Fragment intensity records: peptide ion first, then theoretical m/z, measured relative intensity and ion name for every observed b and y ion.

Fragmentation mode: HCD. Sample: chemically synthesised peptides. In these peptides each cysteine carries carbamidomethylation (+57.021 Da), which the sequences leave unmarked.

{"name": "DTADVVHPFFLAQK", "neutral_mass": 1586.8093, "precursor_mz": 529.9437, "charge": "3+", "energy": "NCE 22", "peaks": [[147.113, 1, "y(1)"], [217.082, 29, "b(2)"], [230.150, 1, "y(4)++"], [275.171, 1, "y(2)"], [288.119, 2, "b(3)"], [346.208, 1, "y(3)"], [369.674, 1, "b(7)++"], [403.146, 3, "b(4)"], [425.745, 4, "y(7)++"], [459.293, 1, "y(4)"], [494.274, 8, "y(8)++"], [502.214, 1, "b(5)"], [543.808, 10, "y(9)++"], [593.343, 11, "y(10)++"], [601.283, 1, "b(6)"], [606.361, 1, "y(5)"], [650.856, 44, "y(11)++"], [657.330, 1, "b(12)++"], [686.375, 100, "y(12)++"], [736.898, 1, "y(13)++"], [738.342, 1, "b(7)"], [753.429, 1, "y(6)"], [850.482, 6, "y(7)"], [987.541, 1, "y(8)"], [1086.609, 1, "y(9)"], [1129.531, 1, "b(10)"]]}

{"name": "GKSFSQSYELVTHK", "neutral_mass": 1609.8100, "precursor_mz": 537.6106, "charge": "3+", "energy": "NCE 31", "peaks": [[147.113, 55, "y(1)"], [186.124, 58, "b(2)"], [242.648, 7, "y(4)++"], [273.156, 12, "b(3)"], [284.172, 41, "y(2)"], [299.190, 19, "y(5)++"], [318.161, 7, "b(6)++"], [361.677, 12, "b(7)++"], [363.711, 7, "y(6)++"], [385.219, 83, "y(3)"], [445.243, 17, "y(7)++"], [484.288, 82, "y(4)"], [488.759, 12, "y(8)++"], [507.256, 21, "b(5)"], [596.304, 33, "y(10)++"], [597.372, 100, "y(5)"], [669.838, 15, "y(11)++"], [713.354, 67, "y(12)++"], [722.347, 55, "b(7)"], [726.414, 98, "y(6)"], [885.410, 15, "b(8)"], [889.478, 38, "y(7)"], [976.510, 40, "y(8)"], [1014.453, 22, "b(9)"], [1191.600, 9, "y(10)"]]}

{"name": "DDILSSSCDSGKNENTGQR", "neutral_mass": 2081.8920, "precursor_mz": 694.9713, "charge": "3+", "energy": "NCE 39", "peaks": [[175.119, 100, "y(1)"], [231.061, 73, "b(2)"], [344.145, 43, "b(3)"], [360.199, 20, "y(3)"], [461.247, 28, "y(4)"], [545.765, 18, "y(10)++"], [575.290, 48, "y(5)"], [683.294, 36, "y(12)++"], [704.332, 51, "y(6)"], [770.326, 25, "y(14)++"], [813.842, 29, "y(15)++"], [818.375, 78, "y(7)"], [946.470, 29, "y(8)"], [1003.492, 38, "y(9)"], [1090.524, 44, "y(10)"], [1205.551, 25, "y(11)"]]}

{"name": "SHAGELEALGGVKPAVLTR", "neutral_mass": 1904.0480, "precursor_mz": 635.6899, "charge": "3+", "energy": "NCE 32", "peaks": [[175.119, 19, "y(1)"], [225.098, 100, "b(2)"], [296.135, 31, "b(3)"], [328.708, 5, "y(6)++"], [392.756, 9, "y(7)++"], [482.199, 5, "b(5)"], [488.319, 5, "y(4)"], [499.311, 9, "y(10)++"], [555.853, 7, "y(11)++"], [591.372, 14, "y(12)++"], [656.409, 75, "y(6)"], [712.435, 11, "y(14)++"], [724.326, 16, "b(7)"], [776.956, 6, "y(15)++"], [784.504, 18, "y(7)"], [795.363, 14, "b(8)"], [805.467, 31, "y(16)++"], [840.986, 79, "y(17)++"], [940.594, 12, "y(9)"], [997.615, 37, "y(10)"], [1022.490, 7, "b(11)"], [1121.559, 11, "b(12)"], [1181.736, 6, "y(12)"]]}

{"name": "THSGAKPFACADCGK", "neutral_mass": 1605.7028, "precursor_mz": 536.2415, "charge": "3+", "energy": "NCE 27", "peaks": [[147.113, 2, "y(1)"], [204.134, 2, "y(2)"], [239.114, 43, "b(2)"], [291.653, 1, "b(6)++"], [326.146, 5, "b(3)"], [340.180, 2, "b(7)++"], [355.633, 2, "y(6)++"], [364.165, 11, "y(3)"], [383.167, 1, "b(4)"], [391.152, 1, "y(7)++"], [413.714, 3, "b(8)++"], [449.233, 3, "b(9)++"], [454.204, 3, "b(5)"], [479.192, 2, "y(4)"], [513.213, 12, "y(9)++"], [529.248, 2, "b(10)++"], [550.229, 4, "y(5)"], [564.766, 1, "b(11)++"], [577.260, 3, "y(10)++"], [582.299, 2, "b(6)"], [612.779, 1, "y(11)++"], [622.280, 6, "b(12)++"], [641.289, 13, "y(12)++"], [684.805, 100, "y(13)++"], [702.295, 1, "b(13)++"], [710.260, 7, "y(6)"], [730.806, 1, "b(14)++"], [753.335, 1, "y(14)++"], [781.297, 10, "y(7)"], [826.421, 1, "b(8)"], [897.458, 1, "b(9)"], [928.365, 4, "y(8)"], [1025.418, 21, "y(9)"], [1153.513, 1, "y(10)"]]}

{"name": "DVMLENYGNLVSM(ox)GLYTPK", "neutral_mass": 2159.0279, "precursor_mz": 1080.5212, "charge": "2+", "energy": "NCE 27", "peaks": [[215.103, 41, "b(2)"], [244.166, 69, "y(2)"], [345.213, 62, "y(3)"], [346.143, 83, "b(3)"], [459.227, 38, "b(4)"], [508.277, 19, "y(4)"], [588.270, 23, "b(5)"], [678.382, 19, "y(6)"], [702.313, 9, "b(6)"], [825.417, 9, "y(7)"], [865.376, 28, "b(7)"], [912.450, 100, "y(8)"], [1011.518, 59, "y(9)"], [1124.602, 12, "y(10)"], [1149.525, 36, "b(10)"], [1238.645, 10, "y(11)"], [1248.593, 12, "b(11)"], [1295.666, 82, "y(12)"], [1458.730, 39, "y(13)"], [1572.773, 57, "y(14)"], [1701.815, 27, "y(15)"]]}

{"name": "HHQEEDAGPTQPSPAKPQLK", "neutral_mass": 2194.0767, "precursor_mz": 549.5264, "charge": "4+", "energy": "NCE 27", "peaks": [[147.113, 3, "y(1)"], [202.095, 2, "b(3)++"], [260.197, 2, "y(2)"], [266.617, 11, "b(4)++"], [275.125, 13, "b(2)"], [331.138, 29, "b(5)++"], [368.156, 2, "b(10)+++"], [388.652, 96, "b(6)++"], [391.250, 19, "y(7)++"], [398.900, 1, "y(11)+++"], [403.184, 4, "b(3)"], [410.843, 1, "b(11)+++"], [424.170, 49, "b(7)++"], [431.250, 61, "y(12)+++"], [434.766, 2, "y(8)++"], [450.258, 22, "y(13)+++"], [452.681, 52, "b(8)++"], [472.204, 1, "b(13)+++"], [473.937, 4, "y(14)+++"], [483.293, 39, "y(9)++"], [485.308, 16, "y(4)"], [501.207, 4, "b(9)++"], [512.279, 1, "y(15)+++"], [532.226, 13, "b(4)"], [547.322, 9, "y(10)++"], [551.731, 8, "b(10)++"], [597.846, 20, "y(11)++"], [613.403, 2, "y(5)"], [615.760, 12, "b(11)++"], [646.372, 100, "y(12)++"], [661.269, 9, "b(5)"], [674.883, 89, "y(13)++"], [684.440, 2, "y(6)"], [710.401, 27, "y(14)++"], [767.915, 24, "y(15)++"], [776.296, 27, "b(6)"], [781.493, 33, "y(7)"], [832.436, 4, "y(16)++"], [847.333, 21, "b(7)"], [868.525, 5, "y(8)"], [904.354, 27, "b(8)"], [965.578, 40, "y(9)"], [1194.684, 1, "y(11)"]]}

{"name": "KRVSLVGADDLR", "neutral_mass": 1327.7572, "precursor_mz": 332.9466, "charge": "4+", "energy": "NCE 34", "peaks": [[144.605, 1, "y(2)++"], [175.119, 69, "y(1)"], [192.640, 1, "b(3)++"], [202.119, 1, "y(3)++"], [236.156, 2, "b(4)++"], [259.632, 1, "y(4)++"], [271.176, 8, "b(8)+++"], [285.203, 2, "b(2)"], [288.203, 100, "y(2)"], [292.698, 12, "b(5)++"], [295.151, 2, "y(5)++"], [342.232, 3, "b(6)++"], [370.742, 3, "b(7)++"], [384.272, 2, "b(3)"], [403.230, 27, "y(3)"], [406.261, 1, "b(8)++"], [463.775, 1, "b(9)++"], [471.304, 4, "b(4)"], [518.257, 15, "y(4)"], [584.388, 10, "b(5)"], [589.294, 1, "y(5)"], [646.315, 2, "y(6)"], [683.456, 2, "b(6)"], [740.478, 5, "b(7)"], [811.515, 1, "b(8)"]]}

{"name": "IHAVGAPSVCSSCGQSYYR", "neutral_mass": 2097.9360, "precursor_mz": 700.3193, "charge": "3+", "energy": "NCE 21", "peaks": [[175.119, 27, "y(1)"], [251.150, 13, "b(2)"], [322.187, 12, "b(3)"], [323.687, 6, "b(7)++"], [338.182, 48, "y(2)"], [367.203, 10, "b(8)++"], [416.737, 22, "b(9)++"], [421.256, 11, "b(4)"], [467.198, 27, "y(7)++"], [478.277, 4, "b(5)"], [496.753, 39, "b(10)++"], [501.246, 29, "y(3)"], [510.714, 28, "y(8)++"], [540.269, 20, "b(11)++"], [549.314, 76, "b(6)"], [554.230, 30, "y(9)++"], [583.785, 12, "b(12)++"], [588.278, 75, "y(4)"], [634.245, 91, "y(10)++"], [646.367, 3, "b(7)"], [663.800, 22, "b(13)++"], [683.779, 20, "y(11)++"], [716.336, 19, "y(5)"], [733.399, 49, "b(8)"], [756.340, 42, "b(15)++"], [773.358, 100, "y(6)"], [775.822, 34, "y(13)++"], [799.856, 20, "b(16)++"], [832.468, 84, "b(9)"], [839.851, 4, "y(15)++"], [881.388, 14, "b(17)++"], [889.385, 8, "y(16)++"], [924.904, 10, "y(17)++"], [933.388, 70, "y(7)"], [962.919, 9, "b(18)++"], [992.498, 24, "b(10)"], [1020.420, 57, "y(8)"], [1079.530, 13, "b(11)"], [1107.452, 80, "y(9)"], [1166.562, 8, "b(12)"], [1267.483, 51, "y(10)"], [1366.551, 3, "y(11)"]]}

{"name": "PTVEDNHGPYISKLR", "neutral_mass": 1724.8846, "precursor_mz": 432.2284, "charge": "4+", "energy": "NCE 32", "peaks": [[175.119, 19, "y(1)"], [199.108, 16, "b(2)"], [208.653, 1, "y(3)++"], [252.169, 9, "y(4)++"], [288.203, 24, "y(2)"], [298.176, 5, "b(3)"], [308.711, 1, "y(5)++"], [357.542, 6, "y(9)+++"], [390.242, 1, "y(6)++"], [395.556, 4, "y(10)+++"], [397.177, 5, "b(7)++"], [416.298, 22, "y(3)"], [425.688, 22, "b(8)++"], [427.219, 5, "b(4)"], [433.898, 1, "y(11)+++"], [438.769, 6, "y(7)++"], [467.279, 15, "y(8)++"], [474.215, 7, "b(9)++"], [476.913, 2, "y(12)+++"], [503.330, 100, "y(4)"], [509.935, 3, "y(13)+++"], [535.809, 14, "y(9)++"], [542.246, 21, "b(5)"], [543.618, 1, "y(14)+++"], [555.746, 10, "b(10)++"], [592.830, 10, "y(10)++"], [616.414, 21, "y(5)"], [650.344, 13, "y(11)++"], [656.289, 4, "b(6)"], [714.865, 44, "y(12)++"], [719.852, 1, "b(13)++"], [764.399, 6, "y(13)++"], [779.477, 10, "y(6)"], [793.348, 2, "b(7)"], [850.369, 4, "b(8)"], [876.530, 17, "y(7)"], [933.552, 24, "y(8)"], [1070.611, 1, "y(9)"]]}

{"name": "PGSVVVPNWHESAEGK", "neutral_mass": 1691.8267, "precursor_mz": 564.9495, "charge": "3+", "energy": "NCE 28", "peaks": [[147.113, 13, "y(1)"], [155.081, 23, "b(2)"], [204.134, 22, "y(2)"], [242.114, 20, "b(3)"], [246.127, 2, "y(5)++"], [341.182, 20, "b(4)"], [379.177, 7, "y(7)++"], [440.250, 19, "b(5)"], [472.217, 5, "y(8)++"], [491.246, 6, "y(5)"], [529.239, 3, "y(9)++"], [537.280, 3, "b(10)++"], [539.319, 15, "b(6)"], [577.765, 100, "y(10)++"], [601.801, 2, "b(11)++"], [620.289, 11, "y(6)"], [627.299, 31, "y(11)++"], [645.317, 2, "b(12)++"], [676.833, 16, "y(12)++"], [726.367, 8, "y(13)++"], [745.357, 4, "b(14)++"], [750.414, 4, "b(8)"], [757.348, 11, "y(7)"], [769.884, 12, "y(14)++"], [798.394, 22, "y(15)++"], [943.427, 4, "y(8)"], [1154.522, 36, "y(10)"], [1253.591, 5, "y(11)"]]}